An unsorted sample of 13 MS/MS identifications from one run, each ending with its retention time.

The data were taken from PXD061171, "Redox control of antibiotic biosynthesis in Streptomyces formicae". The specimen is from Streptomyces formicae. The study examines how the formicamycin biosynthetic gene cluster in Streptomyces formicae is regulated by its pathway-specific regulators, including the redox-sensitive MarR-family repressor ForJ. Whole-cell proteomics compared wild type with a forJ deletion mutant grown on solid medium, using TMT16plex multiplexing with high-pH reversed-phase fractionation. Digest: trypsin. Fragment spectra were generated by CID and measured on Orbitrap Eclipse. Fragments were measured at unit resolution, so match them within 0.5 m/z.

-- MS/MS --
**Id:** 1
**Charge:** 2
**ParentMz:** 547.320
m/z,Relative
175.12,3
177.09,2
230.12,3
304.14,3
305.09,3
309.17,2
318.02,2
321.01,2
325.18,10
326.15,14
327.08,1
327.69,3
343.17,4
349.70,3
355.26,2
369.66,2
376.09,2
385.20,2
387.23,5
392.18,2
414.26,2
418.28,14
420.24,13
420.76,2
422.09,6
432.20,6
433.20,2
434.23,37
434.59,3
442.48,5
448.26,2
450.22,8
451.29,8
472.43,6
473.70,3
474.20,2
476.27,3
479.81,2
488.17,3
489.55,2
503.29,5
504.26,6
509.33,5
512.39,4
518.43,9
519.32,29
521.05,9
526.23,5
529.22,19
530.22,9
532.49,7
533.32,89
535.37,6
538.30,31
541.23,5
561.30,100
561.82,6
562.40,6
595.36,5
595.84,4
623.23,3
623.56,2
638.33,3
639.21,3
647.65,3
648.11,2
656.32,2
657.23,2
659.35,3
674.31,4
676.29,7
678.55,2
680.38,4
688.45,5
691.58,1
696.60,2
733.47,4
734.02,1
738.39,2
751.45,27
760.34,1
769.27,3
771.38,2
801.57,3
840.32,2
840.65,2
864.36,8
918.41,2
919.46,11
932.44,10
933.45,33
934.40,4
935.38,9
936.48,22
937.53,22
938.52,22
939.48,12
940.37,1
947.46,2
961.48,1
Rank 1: (tmtpro)-LDFAPAR - confident
Fragment assignments: y1 at 175.12; y3-H2O at 325.18; y3-NH3 at 326.15; y3 at 343.17; y4 at 414.26; b1 at 418.28; b2 at 533.32; precursor-H2O++ at 538.30; y5 at 561.30; y6-NH3 at 659.35; y6 at 676.29; b3 at 680.38; b4-H2O at 733.47; b4 at 751.45; b6 at 919.46
RT (min): 65.0

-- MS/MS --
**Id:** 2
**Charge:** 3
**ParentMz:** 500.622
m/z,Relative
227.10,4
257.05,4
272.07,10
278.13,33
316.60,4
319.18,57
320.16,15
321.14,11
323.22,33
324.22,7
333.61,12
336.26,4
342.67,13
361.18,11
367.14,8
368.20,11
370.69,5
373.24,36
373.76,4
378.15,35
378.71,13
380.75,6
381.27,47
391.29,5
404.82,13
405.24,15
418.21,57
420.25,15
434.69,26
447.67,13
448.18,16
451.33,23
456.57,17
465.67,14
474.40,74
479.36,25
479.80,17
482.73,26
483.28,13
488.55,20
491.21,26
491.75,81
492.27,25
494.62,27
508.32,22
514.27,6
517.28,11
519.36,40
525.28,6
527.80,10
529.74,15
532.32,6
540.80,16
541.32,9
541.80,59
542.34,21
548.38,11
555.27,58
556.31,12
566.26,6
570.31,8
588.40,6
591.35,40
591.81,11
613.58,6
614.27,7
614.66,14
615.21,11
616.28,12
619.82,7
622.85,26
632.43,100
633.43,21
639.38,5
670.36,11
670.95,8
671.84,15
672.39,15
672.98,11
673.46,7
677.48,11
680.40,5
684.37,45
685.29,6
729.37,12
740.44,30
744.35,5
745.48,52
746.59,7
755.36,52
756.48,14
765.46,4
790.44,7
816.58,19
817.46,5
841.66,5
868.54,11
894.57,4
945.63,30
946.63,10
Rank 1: (tmtpro)-DVLLAEHVGSR - confident
Fragment assignments: y5++ at 278.13; y3 at 319.18; y6++ at 342.67; y7++ at 378.15; y4 at 418.21; b1 at 420.25; y8++ at 434.69; y9++ at 491.75; b2 at 519.36; y10++ at 540.80; b7++ at 541.80; y5 at 555.27; y5 iso1 at 556.31; b8++ at 591.35; b9++ at 619.82; b3 at 632.43; b3 iso1 at 633.43; y6 at 684.37; y6 iso1 at 685.29; b4 at 745.48; b4 iso1 at 746.59; y7 at 755.36; y7 iso1 at 756.48; b5 at 816.58; b5 iso1 at 817.46; y8 at 868.54; b6 at 945.63; b6 iso1 at 946.63
RT (min): 60.5

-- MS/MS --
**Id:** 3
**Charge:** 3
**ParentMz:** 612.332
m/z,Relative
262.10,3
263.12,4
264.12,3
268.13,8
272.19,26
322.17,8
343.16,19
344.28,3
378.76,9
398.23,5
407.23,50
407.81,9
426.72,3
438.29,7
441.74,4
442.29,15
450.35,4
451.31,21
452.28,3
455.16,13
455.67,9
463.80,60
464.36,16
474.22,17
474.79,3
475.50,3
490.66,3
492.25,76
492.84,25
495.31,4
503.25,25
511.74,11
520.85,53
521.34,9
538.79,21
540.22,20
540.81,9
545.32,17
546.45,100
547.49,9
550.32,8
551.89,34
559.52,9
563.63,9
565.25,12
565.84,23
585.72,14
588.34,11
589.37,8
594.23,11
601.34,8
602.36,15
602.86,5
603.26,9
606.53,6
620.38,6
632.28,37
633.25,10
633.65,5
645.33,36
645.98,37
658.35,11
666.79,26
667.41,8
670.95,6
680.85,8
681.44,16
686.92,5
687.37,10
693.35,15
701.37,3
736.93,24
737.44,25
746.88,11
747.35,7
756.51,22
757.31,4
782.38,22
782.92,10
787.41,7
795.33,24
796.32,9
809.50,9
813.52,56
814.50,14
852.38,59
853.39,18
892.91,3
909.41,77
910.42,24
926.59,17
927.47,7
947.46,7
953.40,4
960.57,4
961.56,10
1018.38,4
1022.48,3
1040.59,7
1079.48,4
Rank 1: (tmtpro)-AGIPLGLGGYEC(cam)APR - confident
Fragment assignments: y2 at 272.19; y3 at 343.16; b6++ at 407.23; y7++ at 426.72; y8++ at 455.16; b7++ at 463.80; b8++ at 492.25; y4 at 503.25; b9++ at 520.85; y10++ at 540.22; b3 at 546.45; b3 iso1 at 547.49; b10++ at 602.36; y5 at 632.28; y5 iso1 at 633.25; y12++ at 645.33; b12++ at 746.88; b5 at 756.51; b13++ at 782.38; y6 at 795.33; y6 iso1 at 796.32; b6 at 813.52; b6 iso1 at 814.50; y7 at 852.38; y7 iso1 at 853.39; y8 at 909.41; y8 iso1 at 910.42; b7 at 926.59; b7 iso1 at 927.47; y9 at 1022.48; b9 at 1040.59; y10 at 1079.48
RT (min): 77.4

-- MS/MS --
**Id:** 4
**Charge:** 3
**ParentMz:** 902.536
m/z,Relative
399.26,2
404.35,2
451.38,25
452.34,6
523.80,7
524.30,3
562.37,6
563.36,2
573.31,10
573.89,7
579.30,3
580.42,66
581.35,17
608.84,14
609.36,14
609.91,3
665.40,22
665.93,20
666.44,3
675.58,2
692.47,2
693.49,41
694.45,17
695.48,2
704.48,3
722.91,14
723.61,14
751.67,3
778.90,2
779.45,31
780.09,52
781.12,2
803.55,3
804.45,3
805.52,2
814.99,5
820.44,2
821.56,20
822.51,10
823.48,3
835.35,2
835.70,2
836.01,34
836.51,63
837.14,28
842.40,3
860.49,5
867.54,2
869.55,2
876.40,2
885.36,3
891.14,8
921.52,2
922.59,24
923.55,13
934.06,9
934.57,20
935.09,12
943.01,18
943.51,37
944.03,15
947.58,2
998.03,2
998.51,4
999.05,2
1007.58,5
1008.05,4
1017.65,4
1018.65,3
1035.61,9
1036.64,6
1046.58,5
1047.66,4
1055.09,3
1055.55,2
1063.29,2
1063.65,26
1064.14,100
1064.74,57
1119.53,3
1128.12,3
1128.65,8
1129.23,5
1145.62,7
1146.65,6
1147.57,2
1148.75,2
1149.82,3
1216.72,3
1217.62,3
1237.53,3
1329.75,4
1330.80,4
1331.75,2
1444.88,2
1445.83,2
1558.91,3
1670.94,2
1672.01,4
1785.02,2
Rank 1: (tmtpro)-VQTADQVVALDLLLTQIEK(tmtpro) - confident
Fragment assignments: b1 at 404.35; y1 at 451.38; y1 iso1 at 452.34; y2-H2O at 562.37; y2-H2O iso1 at 563.36; b8++ at 573.31; y2 at 580.42; y2 iso1 at 581.35; b9++ at 608.84; b10++ at 665.40; y3 at 693.49; y3 iso1 at 694.45; b4 at 704.48; b11++ at 722.91; b12++ at 779.45; y4-H2O at 803.55; y4 at 821.56; y4 iso1 at 822.51; b13++ at 836.01; y5 at 922.59; y5 iso1 at 923.55; b15-H2O++ at 934.06; y14-H2O++ at 935.09; b15++ at 943.51; b6 at 947.58; y6-H2O at 1017.65; y6 at 1035.61; y6 iso1 at 1036.64; b7 at 1046.58; b7 iso1 at 1047.66; b17++ at 1063.65; b18++ at 1128.12; b8 at 1145.62; b8 iso1 at 1146.65; y7 at 1148.75; b9 at 1216.72; b9 iso1 at 1217.62; b10 at 1329.75; b10 iso1 at 1330.80; b11 at 1444.88; b11 iso1 at 1445.83; b13 at 1670.94
RT (min): 109.9

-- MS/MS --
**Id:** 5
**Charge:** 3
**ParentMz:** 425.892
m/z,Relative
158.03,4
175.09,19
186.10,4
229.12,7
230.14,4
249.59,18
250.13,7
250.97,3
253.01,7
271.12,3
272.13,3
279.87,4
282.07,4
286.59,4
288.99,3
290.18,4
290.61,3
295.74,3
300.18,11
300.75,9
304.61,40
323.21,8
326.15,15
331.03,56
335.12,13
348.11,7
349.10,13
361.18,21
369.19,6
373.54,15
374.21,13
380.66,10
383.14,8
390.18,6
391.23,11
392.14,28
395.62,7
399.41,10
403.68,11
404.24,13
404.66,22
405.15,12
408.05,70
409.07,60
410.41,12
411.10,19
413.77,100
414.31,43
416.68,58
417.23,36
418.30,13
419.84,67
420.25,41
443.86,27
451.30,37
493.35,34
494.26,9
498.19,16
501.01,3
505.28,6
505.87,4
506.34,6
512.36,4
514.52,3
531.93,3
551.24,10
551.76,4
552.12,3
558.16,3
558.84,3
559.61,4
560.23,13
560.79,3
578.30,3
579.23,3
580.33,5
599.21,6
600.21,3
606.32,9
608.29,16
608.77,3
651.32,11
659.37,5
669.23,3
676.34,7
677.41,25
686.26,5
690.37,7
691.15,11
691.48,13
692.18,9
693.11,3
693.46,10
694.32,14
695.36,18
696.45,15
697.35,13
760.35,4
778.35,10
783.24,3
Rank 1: (tmtpro)-STPSTHADR - confident
Fragment assignments: y1 at 175.09; y4++ at 249.59; y2-H2O at 272.13; y2 at 290.18; y5++ at 300.18; y3 at 361.18; b1 or y7++ at 392.14; precursor-H2O+++ at 419.84; b2 at 493.35; b2 iso1 at 494.26; y4 at 498.19; b8++ at 551.24; y5 at 599.21; y5 iso1 at 600.21; b4-H2O at 659.37; b4 at 677.41; y6 at 686.26; b5 at 778.35
RT (min): 23.8

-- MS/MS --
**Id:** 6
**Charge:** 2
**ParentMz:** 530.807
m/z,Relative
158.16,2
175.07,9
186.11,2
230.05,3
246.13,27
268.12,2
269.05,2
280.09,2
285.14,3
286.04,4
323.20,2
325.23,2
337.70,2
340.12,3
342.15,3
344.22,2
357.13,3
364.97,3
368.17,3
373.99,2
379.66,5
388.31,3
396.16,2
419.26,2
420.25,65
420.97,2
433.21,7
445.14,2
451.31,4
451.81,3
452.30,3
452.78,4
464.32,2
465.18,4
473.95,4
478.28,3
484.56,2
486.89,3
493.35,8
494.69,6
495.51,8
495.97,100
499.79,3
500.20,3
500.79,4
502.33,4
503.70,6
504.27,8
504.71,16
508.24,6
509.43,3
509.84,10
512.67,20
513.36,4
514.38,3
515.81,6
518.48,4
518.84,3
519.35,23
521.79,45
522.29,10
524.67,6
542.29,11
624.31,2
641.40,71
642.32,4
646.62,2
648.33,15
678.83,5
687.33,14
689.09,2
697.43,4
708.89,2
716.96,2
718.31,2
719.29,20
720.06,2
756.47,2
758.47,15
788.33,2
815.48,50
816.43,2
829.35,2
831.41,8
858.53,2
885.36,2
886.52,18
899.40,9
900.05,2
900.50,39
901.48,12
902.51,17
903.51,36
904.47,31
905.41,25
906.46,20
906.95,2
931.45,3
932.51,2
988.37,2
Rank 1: (tmtpro)-DVPAAQR - confident
Fragment assignments: y1 at 175.07; y2-H2O at 285.14; b1 at 420.25; b2 at 519.35; precursor-H2O++ at 521.79; y5 at 542.29; y6 at 641.40; y6 iso1 at 642.32; b4 at 687.33; b5 at 758.47; b6 at 886.52
RT (min): 34.3

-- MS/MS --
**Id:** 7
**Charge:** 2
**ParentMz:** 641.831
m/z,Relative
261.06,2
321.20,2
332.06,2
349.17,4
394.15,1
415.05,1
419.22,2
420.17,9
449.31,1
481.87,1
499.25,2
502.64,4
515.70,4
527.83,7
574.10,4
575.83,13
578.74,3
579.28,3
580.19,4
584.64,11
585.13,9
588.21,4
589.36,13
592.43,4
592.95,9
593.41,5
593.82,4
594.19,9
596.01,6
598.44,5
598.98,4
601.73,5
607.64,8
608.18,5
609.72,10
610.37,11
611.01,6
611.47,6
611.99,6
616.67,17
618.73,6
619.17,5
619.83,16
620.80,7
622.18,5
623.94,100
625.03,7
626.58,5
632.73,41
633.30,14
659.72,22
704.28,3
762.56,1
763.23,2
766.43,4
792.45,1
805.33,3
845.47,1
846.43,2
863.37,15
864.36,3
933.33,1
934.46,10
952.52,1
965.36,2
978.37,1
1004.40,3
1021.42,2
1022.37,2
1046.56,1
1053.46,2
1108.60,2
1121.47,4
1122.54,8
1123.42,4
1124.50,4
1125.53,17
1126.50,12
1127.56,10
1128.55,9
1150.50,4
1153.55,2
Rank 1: (tmtpro)-DANVTESSR - confident
Fragment assignments: y3-NH3 at 332.06; y3 at 349.17; b1 at 420.17; y5 at 579.28; b3-NH3 at 588.21; precursor-H2O++ at 632.73; b4 at 704.28; b5 at 805.33; y8-NH3 at 846.43; y8 at 863.37; y8 iso1 at 864.36; b6 at 934.46; b7-NH3 at 1004.40; b8 at 1108.60
RT (min): 32.5

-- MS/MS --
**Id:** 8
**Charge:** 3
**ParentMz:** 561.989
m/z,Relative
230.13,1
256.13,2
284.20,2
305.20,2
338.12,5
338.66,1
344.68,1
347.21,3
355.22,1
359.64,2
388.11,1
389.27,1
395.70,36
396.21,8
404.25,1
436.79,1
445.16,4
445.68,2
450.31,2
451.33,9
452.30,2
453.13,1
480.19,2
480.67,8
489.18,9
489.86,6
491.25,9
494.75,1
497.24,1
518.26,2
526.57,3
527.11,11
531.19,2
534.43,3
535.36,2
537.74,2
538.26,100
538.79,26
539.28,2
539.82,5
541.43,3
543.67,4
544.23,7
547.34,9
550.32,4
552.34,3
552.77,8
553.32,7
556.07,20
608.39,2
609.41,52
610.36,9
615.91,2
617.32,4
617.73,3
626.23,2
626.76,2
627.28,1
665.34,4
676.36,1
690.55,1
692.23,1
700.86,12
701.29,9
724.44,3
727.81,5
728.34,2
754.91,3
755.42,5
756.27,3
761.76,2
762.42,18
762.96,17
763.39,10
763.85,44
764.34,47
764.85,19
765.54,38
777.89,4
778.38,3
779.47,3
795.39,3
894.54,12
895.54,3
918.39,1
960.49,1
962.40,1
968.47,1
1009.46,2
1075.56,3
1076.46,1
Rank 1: (tmtpro)-VRDDVADGTK(tmtpro) - confident
Fragment assignments: b4++ at 395.70; y1 at 451.33; y1 iso1 at 452.30; y2-H2O at 534.43; b7++ at 538.26; y2 at 552.34; precursor-H2O+++ at 556.07; y3 at 609.41; y3 iso1 at 610.36; b9++ at 617.32; y4 at 724.44; a4 at 762.42; y5 at 795.39; y6 at 894.54; y6 iso1 at 895.54; y7 at 1009.46; b7 at 1075.56; b7 iso1 at 1076.46
RT (min): 45.1

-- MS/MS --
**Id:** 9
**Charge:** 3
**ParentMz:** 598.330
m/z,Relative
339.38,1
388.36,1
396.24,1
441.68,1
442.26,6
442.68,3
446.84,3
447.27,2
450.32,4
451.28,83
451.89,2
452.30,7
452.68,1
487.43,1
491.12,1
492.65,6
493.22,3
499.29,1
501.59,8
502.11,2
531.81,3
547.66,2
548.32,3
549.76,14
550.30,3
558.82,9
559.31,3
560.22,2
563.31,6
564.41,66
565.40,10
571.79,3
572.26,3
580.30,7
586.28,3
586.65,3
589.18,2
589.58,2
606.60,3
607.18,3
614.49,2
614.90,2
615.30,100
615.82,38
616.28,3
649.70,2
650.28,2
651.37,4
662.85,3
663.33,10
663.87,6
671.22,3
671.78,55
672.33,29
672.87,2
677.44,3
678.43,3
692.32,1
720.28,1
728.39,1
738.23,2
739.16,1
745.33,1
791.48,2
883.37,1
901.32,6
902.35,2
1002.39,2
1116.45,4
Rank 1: (tmtpro)-C(cam)DASYTNLLK(tmtpro) - confident
Fragment assignments: b5-H2O++ at 442.26; y5++ at 446.84; y1 at 451.28; b6++ at 501.59; b7-H2O++ at 549.76; b7++ at 558.82; y2 at 564.41; y2 iso1 at 565.40; y7++ at 571.79; b2 at 580.30; b8++ at 615.30; b3 at 651.37; b9-H2O++ at 662.85; b9++ at 671.78; y3 at 677.44; b4 at 738.23; b4 iso1 at 739.16; y4 at 791.48; b5 at 901.32; b5 iso1 at 902.35; b6 at 1002.39; b7 at 1116.45
RT (min): 71.8

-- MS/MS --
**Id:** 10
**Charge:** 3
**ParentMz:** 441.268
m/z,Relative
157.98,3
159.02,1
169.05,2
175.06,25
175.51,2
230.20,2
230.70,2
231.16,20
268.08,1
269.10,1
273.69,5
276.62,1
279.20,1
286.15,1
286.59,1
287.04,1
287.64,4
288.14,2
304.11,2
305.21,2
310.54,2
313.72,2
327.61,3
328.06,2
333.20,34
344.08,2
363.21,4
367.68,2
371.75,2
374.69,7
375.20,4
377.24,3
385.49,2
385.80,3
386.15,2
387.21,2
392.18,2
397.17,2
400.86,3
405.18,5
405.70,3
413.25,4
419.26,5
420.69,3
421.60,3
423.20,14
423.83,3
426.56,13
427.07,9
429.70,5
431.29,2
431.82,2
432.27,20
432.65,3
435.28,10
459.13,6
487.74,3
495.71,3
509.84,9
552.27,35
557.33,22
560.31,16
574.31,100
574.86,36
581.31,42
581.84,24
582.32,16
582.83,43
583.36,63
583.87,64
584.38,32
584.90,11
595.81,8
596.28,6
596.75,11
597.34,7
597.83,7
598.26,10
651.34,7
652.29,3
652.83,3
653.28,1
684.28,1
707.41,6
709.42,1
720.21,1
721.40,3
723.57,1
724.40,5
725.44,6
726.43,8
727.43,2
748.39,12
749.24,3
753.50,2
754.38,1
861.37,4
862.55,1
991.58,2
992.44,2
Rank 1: (tmtpro)-RLPVFTER - confident
Fragment assignments: y1 at 175.06; b1++ at 231.16; y2 at 304.11; y6++ at 374.69; b4++ at 385.80; y3 at 405.18; y7++ at 431.29; precursor-H2O+++ at 435.28; b6++ at 509.84; y4 at 552.27; b2-NH3 at 557.33; b2 or b7++ at 574.31; y5 at 651.34; y5 iso1 at 652.29; y6 at 748.39; y6 iso1 at 749.24; y7 at 861.37; y7 iso1 at 862.55
RT (min): 61.9

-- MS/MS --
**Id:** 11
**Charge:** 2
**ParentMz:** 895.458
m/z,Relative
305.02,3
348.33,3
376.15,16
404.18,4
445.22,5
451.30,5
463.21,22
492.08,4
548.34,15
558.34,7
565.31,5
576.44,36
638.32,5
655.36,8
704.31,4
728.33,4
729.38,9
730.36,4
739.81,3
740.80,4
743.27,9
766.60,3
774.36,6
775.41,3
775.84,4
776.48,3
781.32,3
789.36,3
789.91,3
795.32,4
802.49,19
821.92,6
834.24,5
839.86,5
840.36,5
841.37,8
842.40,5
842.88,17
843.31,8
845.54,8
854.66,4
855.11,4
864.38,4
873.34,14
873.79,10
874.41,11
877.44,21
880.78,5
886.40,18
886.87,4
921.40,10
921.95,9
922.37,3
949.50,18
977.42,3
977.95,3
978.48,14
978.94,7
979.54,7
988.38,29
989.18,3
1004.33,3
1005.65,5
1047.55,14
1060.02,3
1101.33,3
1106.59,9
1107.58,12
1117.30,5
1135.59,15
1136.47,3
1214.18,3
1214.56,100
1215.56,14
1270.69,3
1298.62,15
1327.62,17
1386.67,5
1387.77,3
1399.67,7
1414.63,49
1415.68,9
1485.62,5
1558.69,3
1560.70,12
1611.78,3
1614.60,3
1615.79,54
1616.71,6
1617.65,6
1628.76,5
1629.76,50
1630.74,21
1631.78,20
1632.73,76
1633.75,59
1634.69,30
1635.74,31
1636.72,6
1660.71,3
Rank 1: (tmtpro)-ASLPEFWYTTDR - confident
Fragment assignments: a1 at 348.33; b1 at 376.15; b2-H2O at 445.22; b2 at 463.21; y4 at 492.08; a3 at 548.34; b3-H2O at 558.34; b3 at 576.44; y5-NH3 at 638.32; b4-H2O or y5 at 655.36; a5 at 774.36; b5 at 802.49; y6 at 841.37; y6 iso1 at 842.40; precursor-H2O++ at 886.40; b6 at 949.50; y7 at 988.38; y7 iso1 at 989.18; a7 at 1107.58; b7 at 1135.59; b7 iso1 at 1136.47; y9 at 1214.56; y9 iso1 at 1215.56; a8 at 1270.69; b8 at 1298.62; y10 at 1327.62; b9 at 1399.67; y11 at 1414.63; y11 iso1 at 1415.68; b11 at 1615.79; b11 iso1 at 1616.71
RT (min): 85.9

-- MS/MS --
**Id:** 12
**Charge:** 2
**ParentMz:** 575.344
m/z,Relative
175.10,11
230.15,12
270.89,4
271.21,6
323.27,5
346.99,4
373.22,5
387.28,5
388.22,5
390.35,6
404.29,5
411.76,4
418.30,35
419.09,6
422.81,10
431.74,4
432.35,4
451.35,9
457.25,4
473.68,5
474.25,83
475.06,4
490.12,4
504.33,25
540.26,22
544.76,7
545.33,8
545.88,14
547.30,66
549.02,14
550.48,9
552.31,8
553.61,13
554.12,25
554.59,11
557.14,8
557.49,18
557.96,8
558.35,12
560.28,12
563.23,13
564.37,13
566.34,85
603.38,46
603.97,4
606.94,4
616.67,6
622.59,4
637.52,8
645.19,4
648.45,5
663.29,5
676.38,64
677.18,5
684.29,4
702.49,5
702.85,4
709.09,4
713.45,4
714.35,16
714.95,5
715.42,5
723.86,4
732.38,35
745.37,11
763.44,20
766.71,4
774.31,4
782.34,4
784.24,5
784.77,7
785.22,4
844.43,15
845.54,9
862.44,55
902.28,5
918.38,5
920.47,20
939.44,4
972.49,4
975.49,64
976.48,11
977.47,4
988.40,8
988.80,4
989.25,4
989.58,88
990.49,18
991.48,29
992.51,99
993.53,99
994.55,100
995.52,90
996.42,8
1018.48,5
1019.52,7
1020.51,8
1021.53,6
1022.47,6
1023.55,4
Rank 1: (tmtpro)-IEESVLR - confident
Fragment assignments: y1 at 175.10; y2-NH3 at 271.21; y3 at 387.28; a1 at 390.35; b1 at 418.30; y4-NH3 at 457.25; y4 at 474.25; y4 iso1 at 475.06; b2 at 547.30; precursor-H2O++ at 566.34; y5 at 603.38; a3 at 648.45; b3 at 676.38; b3 iso1 at 677.18; y6-H2O at 714.35; y6 at 732.38; b4-H2O at 745.37; b4 at 763.44; b5-H2O at 844.43; b5-H2O iso1 at 845.54; b5 at 862.44; b6 at 975.49; b6 iso1 at 976.48
RT (min): 62.1

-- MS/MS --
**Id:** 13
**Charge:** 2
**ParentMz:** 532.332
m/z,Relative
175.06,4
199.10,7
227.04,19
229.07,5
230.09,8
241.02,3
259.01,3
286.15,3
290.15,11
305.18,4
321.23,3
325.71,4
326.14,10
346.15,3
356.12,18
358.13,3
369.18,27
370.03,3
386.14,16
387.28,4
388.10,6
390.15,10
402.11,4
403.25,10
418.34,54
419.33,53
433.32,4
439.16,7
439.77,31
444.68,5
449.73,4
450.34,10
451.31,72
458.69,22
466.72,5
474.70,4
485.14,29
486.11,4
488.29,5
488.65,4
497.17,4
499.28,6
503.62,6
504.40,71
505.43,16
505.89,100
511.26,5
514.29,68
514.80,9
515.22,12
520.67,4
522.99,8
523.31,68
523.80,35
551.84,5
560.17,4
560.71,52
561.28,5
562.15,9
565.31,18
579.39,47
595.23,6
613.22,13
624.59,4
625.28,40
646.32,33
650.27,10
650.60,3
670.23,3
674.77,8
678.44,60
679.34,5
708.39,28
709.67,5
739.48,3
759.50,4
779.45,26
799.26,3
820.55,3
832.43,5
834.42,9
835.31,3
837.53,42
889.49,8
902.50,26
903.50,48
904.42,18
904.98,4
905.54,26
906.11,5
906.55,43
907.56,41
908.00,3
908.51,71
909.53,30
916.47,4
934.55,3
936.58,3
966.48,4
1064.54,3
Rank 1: (tmtpro)-LFLPGGR - fairly confident
Fragment assignments: y1 at 175.06; y4-NH3 at 369.18; y4-NH3 iso1 at 370.03; y4 at 386.14; y4 iso1 at 387.28; a1 at 390.15; b1 at 418.34; y5 at 499.28; precursor-H2O++ at 523.31; b2 at 565.31; y6 at 646.32; a3 at 650.27; b3 at 678.44; b3 iso1 at 679.34; b5 at 832.43; b6 at 889.49
RT (min): 72.7